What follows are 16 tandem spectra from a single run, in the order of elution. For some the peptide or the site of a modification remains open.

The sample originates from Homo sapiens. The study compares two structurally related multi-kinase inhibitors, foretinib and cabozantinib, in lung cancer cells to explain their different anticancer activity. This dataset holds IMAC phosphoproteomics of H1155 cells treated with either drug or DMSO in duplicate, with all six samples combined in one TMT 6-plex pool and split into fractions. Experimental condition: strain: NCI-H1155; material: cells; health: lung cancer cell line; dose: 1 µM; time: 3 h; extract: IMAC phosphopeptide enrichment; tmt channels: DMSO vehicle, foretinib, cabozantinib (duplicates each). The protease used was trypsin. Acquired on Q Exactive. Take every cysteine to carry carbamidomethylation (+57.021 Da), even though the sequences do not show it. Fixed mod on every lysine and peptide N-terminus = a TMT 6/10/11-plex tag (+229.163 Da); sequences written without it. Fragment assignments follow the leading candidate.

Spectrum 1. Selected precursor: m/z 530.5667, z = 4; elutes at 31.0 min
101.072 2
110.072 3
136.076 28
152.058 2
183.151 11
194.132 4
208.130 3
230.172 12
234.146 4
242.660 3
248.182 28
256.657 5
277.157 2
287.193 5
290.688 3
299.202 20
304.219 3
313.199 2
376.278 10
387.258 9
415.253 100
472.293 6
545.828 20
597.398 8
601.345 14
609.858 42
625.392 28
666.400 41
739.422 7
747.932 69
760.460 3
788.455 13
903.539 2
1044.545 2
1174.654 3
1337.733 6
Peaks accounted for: imm Y at 136.076; whole tag at 230.172; internal LY at 277.157; y1 at 376.278; a2 at 387.258; b2 at 415.253; a4 at 597.398; b4 at 625.392; y9²⁺ at 666.400; y10-NH3²⁺ at 739.422; y10²⁺ at 747.932; a5 at 760.460; b5 at 788.455
Proposed sequence: ANPLYTEWILEAIK (prob. 50%)

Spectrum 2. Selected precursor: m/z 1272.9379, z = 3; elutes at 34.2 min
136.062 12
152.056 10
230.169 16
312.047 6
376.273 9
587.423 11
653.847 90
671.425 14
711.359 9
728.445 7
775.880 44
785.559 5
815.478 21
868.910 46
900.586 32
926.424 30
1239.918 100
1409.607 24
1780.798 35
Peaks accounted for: whole tag at 230.169; y1 at 376.273; b1 at 587.423; y10²⁺ at 653.847; y4 at 671.425; y11²⁺ at 711.359; y5 at 728.445; y12²⁺ at 775.880; b3 at 785.559; y6 at 815.478; y14²⁺ at 868.910; b4 at 900.586; y15²⁺ at 926.424; y23-H3PO4²⁺ at 1409.607
Proposed sequence: KVVDYS[Phospho]QFQESDDADEDYGRDSGPPTK picked at isotope +1 (prob. 55%); else KVVDYSQFQES[Phospho]DDADEDYGRDSGPPTK picked at isotope +1 (prob. 35%)

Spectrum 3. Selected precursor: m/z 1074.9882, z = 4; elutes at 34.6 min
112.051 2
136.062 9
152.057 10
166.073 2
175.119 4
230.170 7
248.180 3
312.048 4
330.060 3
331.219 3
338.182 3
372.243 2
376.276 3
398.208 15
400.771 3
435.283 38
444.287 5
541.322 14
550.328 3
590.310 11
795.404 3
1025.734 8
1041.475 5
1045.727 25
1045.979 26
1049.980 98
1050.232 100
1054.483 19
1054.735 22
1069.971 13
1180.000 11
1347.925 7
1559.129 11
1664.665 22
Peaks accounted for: y1 at 175.119; whole tag at 230.170; y2 at 331.219; b2 at 372.243; y6²⁺ at 398.208; b4²⁺ at 400.771; b5-H3PO4²⁺ at 435.283; b7-H3PO4²⁺ at 541.322; b7²⁺ at 590.310; y6 at 795.404; precursor-H3PO4⁴⁺ at 1050.232; y20²⁺ at 1180.000
Proposed sequence: AAAKS[Phospho]PDLSNQNSDQANEEWETASESSDFTSERR picked at isotope +1 (prob. 55%)

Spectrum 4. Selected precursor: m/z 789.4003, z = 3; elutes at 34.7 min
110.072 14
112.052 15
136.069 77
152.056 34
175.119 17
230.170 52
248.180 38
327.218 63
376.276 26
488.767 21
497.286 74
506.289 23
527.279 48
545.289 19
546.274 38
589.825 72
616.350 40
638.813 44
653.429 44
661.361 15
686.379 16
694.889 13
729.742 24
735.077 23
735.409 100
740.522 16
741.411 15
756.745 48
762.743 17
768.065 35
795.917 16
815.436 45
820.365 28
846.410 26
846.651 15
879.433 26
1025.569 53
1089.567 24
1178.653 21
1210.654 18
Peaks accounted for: y1 at 175.119; whole tag at 230.170; b4-H3PO4²⁺ at 327.218; b7-H3PO4²⁺ at 497.286; y10²⁺ at 545.289; b7²⁺ at 546.274; b9-H3PO4²⁺ at 589.825; b9²⁺ at 638.813; b4-H3PO4 at 653.429; y6 at 661.361; b11-H3PO4²⁺ at 694.889; y8-CH4SO at 815.436; y8 at 879.433; y10-CH4SO at 1025.569; y10 at 1089.567; b9-H3PO4 at 1178.653; y12-CH4SO at 1210.654
Proposed sequence: VRVS[Phospho]PQDANPLM[Oxidation]ANGTLTR picked at isotope +1 (prob. 90%)
Backbone bonds with an ion: 5 of 18 | Order not fixed by the main ion series: V1-D7, A8-N9, P10-L11, M12-A13, N14-T18

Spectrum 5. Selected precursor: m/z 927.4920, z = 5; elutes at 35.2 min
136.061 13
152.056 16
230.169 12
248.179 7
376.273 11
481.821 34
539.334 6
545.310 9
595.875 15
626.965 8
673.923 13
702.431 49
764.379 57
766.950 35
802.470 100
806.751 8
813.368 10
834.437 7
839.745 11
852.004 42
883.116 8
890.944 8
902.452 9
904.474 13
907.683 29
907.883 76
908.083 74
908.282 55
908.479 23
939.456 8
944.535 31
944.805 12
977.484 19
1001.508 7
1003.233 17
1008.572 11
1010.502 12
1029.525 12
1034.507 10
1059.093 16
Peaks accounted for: whole tag at 230.169; y1 at 376.273; y5²⁺ at 481.821; y6²⁺ at 539.334; b3 at 545.310; y7²⁺ at 595.875; b16³⁺ at 626.965; y9²⁺ at 673.923; y10²⁺ at 702.431; b14-H3PO4²⁺ at 764.379; y11²⁺ at 766.950; y12²⁺ at 802.470; b14²⁺ at 813.368; y13²⁺ at 852.004; precursor-H3PO4⁵⁺ at 907.683; precursor-H3PO4⁵⁺+i at 907.883; precursor-H3PO4⁵⁺+2i at 908.083; precursor-H3PO4⁵⁺+3i at 908.282; y15²⁺ at 944.535; y26³⁺ at 1003.233; y16²⁺ at 1008.572; b28³⁺ at 1010.502; y17²⁺ at 1059.093
Proposed sequence: SLDGAAAVDSADRS[Phospho]PRPTSAPAITQGQVAEGGVLDASAKK picked at isotope +1 (prob. 70%); else SLDGAAAVDS[Phospho]ADRSPRPTSAPAITQGQVAEGGVLDASAKK picked at isotope +1 (prob. 10%)

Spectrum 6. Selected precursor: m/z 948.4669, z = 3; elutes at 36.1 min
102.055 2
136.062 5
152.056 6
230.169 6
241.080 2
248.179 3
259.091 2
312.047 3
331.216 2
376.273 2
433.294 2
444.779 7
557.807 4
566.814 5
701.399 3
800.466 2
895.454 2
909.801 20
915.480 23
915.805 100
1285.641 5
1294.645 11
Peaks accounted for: imm E at 102.055; whole tag at 230.169; b1 at 331.216; y5²⁺ at 444.779; y7-H2O²⁺ at 557.807; y7²⁺ at 566.814; b4 at 701.399; b5 at 800.466; b18-H3PO4²⁺ at 1285.641
Proposed sequence: TIQEVLEEQS[Phospho]EDEDREAKR picked at isotope +1 (prob. 85%)
Backbone bonds with an ion: 5 of 18 | Order not fixed by the main ion series: I2-E4, L6-D12, E13-D14, R15-R19

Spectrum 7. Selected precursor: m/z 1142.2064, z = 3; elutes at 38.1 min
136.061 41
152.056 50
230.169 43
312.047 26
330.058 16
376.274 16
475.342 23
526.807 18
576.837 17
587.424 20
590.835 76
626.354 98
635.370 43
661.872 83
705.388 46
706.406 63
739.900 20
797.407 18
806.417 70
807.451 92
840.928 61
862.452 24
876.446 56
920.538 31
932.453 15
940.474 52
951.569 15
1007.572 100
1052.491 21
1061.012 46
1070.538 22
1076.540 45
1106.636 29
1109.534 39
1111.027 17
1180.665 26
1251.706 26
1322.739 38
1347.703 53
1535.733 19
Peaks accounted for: whole tag at 230.169; y2 at 475.342; b6²⁺ at 526.807; b1 at 587.424; b7²⁺ at 590.835; b8²⁺ at 626.354; y3 at 635.370; b9²⁺ at 661.872; b10²⁺ at 705.388; y4 at 706.406; b11-H2O²⁺ at 739.900; b12-H2O²⁺ at 797.407; b12²⁺ at 806.417; y5 at 807.451; b13-H3PO4²⁺ at 840.928; b14-H3PO4²⁺ at 876.446; y6 at 920.538; b15-H3PO4²⁺ at 940.474; y7 at 1007.572; b17-H3PO4²⁺ at 1052.491; y8 at 1106.636; b7 at 1180.665; b8 at 1251.706; b9 at 1322.739; y11-H3PO4 at 1347.703
Proposed sequence: KGGSYTQAASSDS[Phospho]AQGS[Phospho]DVSLTACKV picked at isotope +2 (prob. 60%); else KGGSYTQAASS[Phospho]DSAQGS[Phospho]DVSLTACKV picked at isotope +2 (prob. 30%)

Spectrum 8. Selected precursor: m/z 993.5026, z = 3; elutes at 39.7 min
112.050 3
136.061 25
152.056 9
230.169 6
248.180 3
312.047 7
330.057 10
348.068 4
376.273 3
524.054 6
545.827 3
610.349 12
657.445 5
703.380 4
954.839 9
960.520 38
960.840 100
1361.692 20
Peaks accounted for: whole tag at 230.169; y1 at 376.273; y7²⁺ at 545.827; y8²⁺ at 610.349; y4 at 657.445
Proposed sequence: WKNNCPFS[Phospho]ADENYRPLAK picked at isotope +1 (prob. 60%); else WKN[Deamidated]NCPFS[Phospho]ADENYRPLAK (prob. 20%); else WKNN[Deamidated]CPFS[Phospho]ADENYRPLAK (prob. 10%)

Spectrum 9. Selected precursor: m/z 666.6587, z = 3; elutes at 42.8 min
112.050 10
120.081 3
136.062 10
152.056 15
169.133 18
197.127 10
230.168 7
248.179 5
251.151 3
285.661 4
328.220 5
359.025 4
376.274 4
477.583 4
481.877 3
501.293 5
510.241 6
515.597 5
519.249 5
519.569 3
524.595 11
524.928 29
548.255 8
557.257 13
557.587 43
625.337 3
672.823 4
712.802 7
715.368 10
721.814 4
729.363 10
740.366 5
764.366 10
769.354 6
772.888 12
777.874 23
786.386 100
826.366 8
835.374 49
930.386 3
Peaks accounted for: nothing assigned
Proposed sequence: no reliable match

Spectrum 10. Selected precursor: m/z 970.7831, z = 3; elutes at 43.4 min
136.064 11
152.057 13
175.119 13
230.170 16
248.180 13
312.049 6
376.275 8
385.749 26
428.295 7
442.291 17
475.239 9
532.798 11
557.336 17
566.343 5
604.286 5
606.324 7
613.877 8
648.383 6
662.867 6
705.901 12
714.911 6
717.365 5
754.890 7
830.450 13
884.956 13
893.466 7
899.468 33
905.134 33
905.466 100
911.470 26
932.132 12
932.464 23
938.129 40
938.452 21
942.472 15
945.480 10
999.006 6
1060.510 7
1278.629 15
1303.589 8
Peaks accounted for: y1 at 175.119; whole tag at 230.170; b3-H3PO4²⁺ at 385.749; b4-H3PO4²⁺ at 442.291; y3 at 475.239; b5-H2O²⁺ at 532.798; b6-H3PO4²⁺ at 557.336; y4 at 604.286; b6²⁺ at 606.324; b7-H3PO4²⁺ at 613.877; b7²⁺ at 662.867; y5 at 717.365; b9-H3PO4²⁺ at 754.890; y6 at 830.450; y7 at 945.480; y8 at 1060.510; y10 at 1303.589
Proposed sequence: KNS[Phospho]ITEIS[Phospho]DNEDDLLEYHR picked at isotope +1 (prob. 98%)
Backbone bonds with an ion: 10 of 18 | Order not fixed by the main ion series: K1-E6, S8-D9, N10-E11, Y17-H18

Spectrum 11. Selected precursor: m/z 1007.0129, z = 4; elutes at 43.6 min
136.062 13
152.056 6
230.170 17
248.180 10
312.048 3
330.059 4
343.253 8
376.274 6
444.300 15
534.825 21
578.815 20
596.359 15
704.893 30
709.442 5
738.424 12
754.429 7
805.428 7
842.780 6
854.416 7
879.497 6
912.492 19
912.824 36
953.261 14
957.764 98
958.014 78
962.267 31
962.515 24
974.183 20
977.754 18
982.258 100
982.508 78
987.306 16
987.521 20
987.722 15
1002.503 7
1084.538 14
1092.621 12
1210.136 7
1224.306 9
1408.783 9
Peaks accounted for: whole tag at 230.170; b1 at 343.253; y1 at 376.274; b2 at 444.300; y5²⁺ at 534.825; y3 at 596.359; y8²⁺ at 704.893; b5-H3PO4 at 709.442; y9²⁺ at 754.429; b12-H3PO4²⁺ at 879.497; y18³⁺ at 912.492; y18³⁺+i at 912.824; y15²⁺ at 1084.538; y8 at 1408.783
Proposed sequence: LTPVS[Phospho]LSNS[Phospho]PIKGADCQEVPQDKDGYK picked at isotope +2 (prob. 60%); else LTPVS[Phospho]LS[Phospho]NSPIKGADCQEVPQDKDGYK picked at isotope +2 (prob. 15%); else LTPVSLS[Phospho]NS[Phospho]PIKGADCQEVPQDKDGYK picked at isotope +2 (prob. 10%)

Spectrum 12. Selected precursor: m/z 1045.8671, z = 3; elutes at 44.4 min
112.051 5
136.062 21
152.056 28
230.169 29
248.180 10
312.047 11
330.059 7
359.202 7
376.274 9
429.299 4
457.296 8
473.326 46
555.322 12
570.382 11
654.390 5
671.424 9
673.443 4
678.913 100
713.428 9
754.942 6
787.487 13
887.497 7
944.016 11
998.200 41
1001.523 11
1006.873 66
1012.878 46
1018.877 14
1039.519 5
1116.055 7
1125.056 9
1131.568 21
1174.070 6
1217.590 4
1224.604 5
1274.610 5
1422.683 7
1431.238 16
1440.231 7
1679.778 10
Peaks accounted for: whole tag at 230.169; y1 at 376.274; a3 at 429.299; b3 at 457.296; y2 at 473.326; b4 at 570.382; b5 at 671.424; y4 at 673.443; y8²⁺ at 678.913; y9-H3PO4²⁺ at 713.428; y5 at 787.487; b7 at 887.497; precursor-NH3³⁺ at 1039.519; b18-H3PO4²⁺ at 1125.056; b9 at 1131.568; b18²⁺ at 1174.070; b20²⁺ at 1274.610; b12 at 1422.683; b15-H3PO4 at 1679.778
Proposed sequence: GGLLTSEEDSGFSTS[Phospho]PKDNSLPK picked at isotope +2 (prob. 90%)
Backbone bonds with an ion: 12 of 22 | Order not fixed by the main ion series: G1-L3, S6-E7, E8-D9, S10-F12, S13-S15, P16-D18

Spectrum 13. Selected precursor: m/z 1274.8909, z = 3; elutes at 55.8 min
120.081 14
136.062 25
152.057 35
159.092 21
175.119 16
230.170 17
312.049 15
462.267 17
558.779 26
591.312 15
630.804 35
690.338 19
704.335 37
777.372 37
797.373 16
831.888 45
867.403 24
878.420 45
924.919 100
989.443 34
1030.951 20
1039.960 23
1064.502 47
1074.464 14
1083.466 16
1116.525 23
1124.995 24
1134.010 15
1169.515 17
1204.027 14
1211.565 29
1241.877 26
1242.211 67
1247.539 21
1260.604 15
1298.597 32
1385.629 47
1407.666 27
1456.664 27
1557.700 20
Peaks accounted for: imm F at 120.081; imm W at 159.092; y1 at 175.119; whole tag at 230.170; y4 at 462.267; b8²⁺ at 558.779; y5 at 591.312; b10²⁺ at 630.804; b11²⁺ at 704.335; y7 at 777.372; b12²⁺ at 797.373; b13-H3PO4²⁺ at 831.888; b14-H3PO4²⁺ at 867.403; y8 at 878.420; b15-H3PO4²⁺ at 924.919; b16-H3PO4²⁺ at 989.443; y19²⁺ at 1030.951; b17-H3PO4²⁺ at 1039.960; y9 at 1064.502; b18-H3PO4²⁺ at 1083.466; b19-H3PO4²⁺ at 1134.010; b20-H3PO4²⁺ at 1169.515; y10 at 1211.565; b10 at 1260.604; y11 at 1298.597; y12 at 1385.629; b11 at 1407.666; y13 at 1456.664; y14 at 1557.700
Proposed sequence: AREEASNESGFWS[Phospho]ADETSTASSFWTGEETSVR picked at isotope +2 (prob. 99%)
Backbone bonds with an ion: 16 of 31 | Order not fixed by the main ion series: A1-E8, S9-G10, A14-S18, G26-E27, T29-V31

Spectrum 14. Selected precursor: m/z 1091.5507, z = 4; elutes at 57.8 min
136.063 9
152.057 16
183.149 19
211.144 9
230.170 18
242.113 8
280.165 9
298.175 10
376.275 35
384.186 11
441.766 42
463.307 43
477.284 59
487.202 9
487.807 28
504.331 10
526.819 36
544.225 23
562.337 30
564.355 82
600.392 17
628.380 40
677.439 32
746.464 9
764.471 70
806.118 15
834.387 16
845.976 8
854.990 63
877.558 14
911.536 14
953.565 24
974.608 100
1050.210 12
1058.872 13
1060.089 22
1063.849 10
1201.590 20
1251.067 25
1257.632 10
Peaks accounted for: internal PL-CO at 183.149; internal PL at 211.144; whole tag at 230.170; internal PLS-H2O at 280.165; internal PLS at 298.175; y1 at 376.275; y2 at 463.307; y7²⁺ at 487.807; y3 at 564.355; b7²⁺ at 628.380; y4 at 677.439; y5-H2O at 746.464; y5 at 764.471; b11²⁺ at 854.990; y6 at 877.558; b12²⁺ at 911.536; y7 at 974.608
Proposed sequence: SREPQAKPQLDLS[Phospho]IDS[Phospho]LDLSCEEGTPLSITSK picked at isotope +1 (prob. 30%); else SREPQAKPQLDLS[Phospho]IDSLDLS[Phospho]CEEGTPLSITSK picked at isotope +1 (prob. 20%); else SREPQAKPQLDLS[Phospho]IDSLDLSCEEGT[Phospho]PLSITSK picked at isotope +1 (prob. 15%); else SREPQAKPQLDLSIDS[Phospho]LDLS[Phospho]CEEGTPLSITSK picked at isotope +1 (prob. 10%)

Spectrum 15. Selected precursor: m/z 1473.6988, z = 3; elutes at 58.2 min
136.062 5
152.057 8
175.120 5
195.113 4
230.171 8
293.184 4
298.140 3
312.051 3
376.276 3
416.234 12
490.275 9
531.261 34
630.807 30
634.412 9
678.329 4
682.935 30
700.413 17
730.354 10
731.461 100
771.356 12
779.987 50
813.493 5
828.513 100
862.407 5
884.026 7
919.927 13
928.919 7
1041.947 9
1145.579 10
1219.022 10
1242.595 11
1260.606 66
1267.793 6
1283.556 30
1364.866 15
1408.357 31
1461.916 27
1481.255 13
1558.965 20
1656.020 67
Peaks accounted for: y1 at 175.120; internal PP at 195.113; whole tag at 230.171; internal PAE at 298.140; b2 at 416.234; y4 at 490.275; b3 at 531.261; b9²⁺ at 630.807; y9²⁺ at 634.412; b4 at 678.329; y10²⁺ at 682.935; y6 at 700.413; y11²⁺ at 731.461; b12-H3PO4²⁺ at 771.356; y12²⁺ at 779.987; y7 at 813.493; y13²⁺ at 828.513; y14-H2O²⁺ at 884.026; b8 at 1145.579; b9-H2O at 1242.595; b9 at 1260.606; y10 at 1364.866; y11 at 1461.916; y12 at 1558.965; y13 at 1656.020
Proposed sequence: ADDFPVRDDPS[Phospho]DVT[Phospho]DEDEGPAEPPPPPKLPLPAFR picked at isotope +2 (prob. 90%)
Backbone bonds with an ion: 14 of 34 | Order not fixed by the main ion series: A1-D2, P5-D8, P10-E22, P27-K28, P30-L31, P32-F34

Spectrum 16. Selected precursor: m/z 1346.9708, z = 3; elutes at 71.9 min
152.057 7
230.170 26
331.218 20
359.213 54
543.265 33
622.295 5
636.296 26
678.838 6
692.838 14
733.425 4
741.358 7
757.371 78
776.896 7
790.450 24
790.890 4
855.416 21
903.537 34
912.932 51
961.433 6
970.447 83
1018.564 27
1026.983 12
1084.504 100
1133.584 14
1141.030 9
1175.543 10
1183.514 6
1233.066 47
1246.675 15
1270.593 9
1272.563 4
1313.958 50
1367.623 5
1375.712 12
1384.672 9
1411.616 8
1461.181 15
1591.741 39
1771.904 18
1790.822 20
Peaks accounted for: whole tag at 230.170; a1 at 331.218; b1 at 359.213; b7²⁺ at 543.265; b9²⁺ at 636.296; b10²⁺ at 692.838; y4 at 733.425; b11²⁺ at 741.358; b4 at 757.371; y5 at 790.450; b12²⁺ at 790.890; b13²⁺ at 855.416; y6 at 903.537; b14²⁺ at 912.932; b15-H2O²⁺ at 961.433; b15²⁺ at 970.447; y7 at 1018.564; b16²⁺ at 1026.983; b17²⁺ at 1084.504; y8 at 1133.584; b18²⁺ at 1141.030; b19-H3PO4²⁺ at 1175.543; b20-H3PO4²⁺ at 1233.066; y9 at 1246.675; b10-NH3 at 1367.623; y10 at 1375.712; b10 at 1384.672; b24-H3PO4²⁺ at 1461.181; y14-H3PO4 at 1771.904
Proposed sequence: EPWDGRDGELPVEDDIDLS[Phospho]DVELDDLGKDEL picked at isotope +2 (prob. 99%)
Backbone bonds with an ion: 20 of 30 | Order not fixed by the main ion series: P2-D4, G5-D7, G8-E9, S19-V21, K28-L31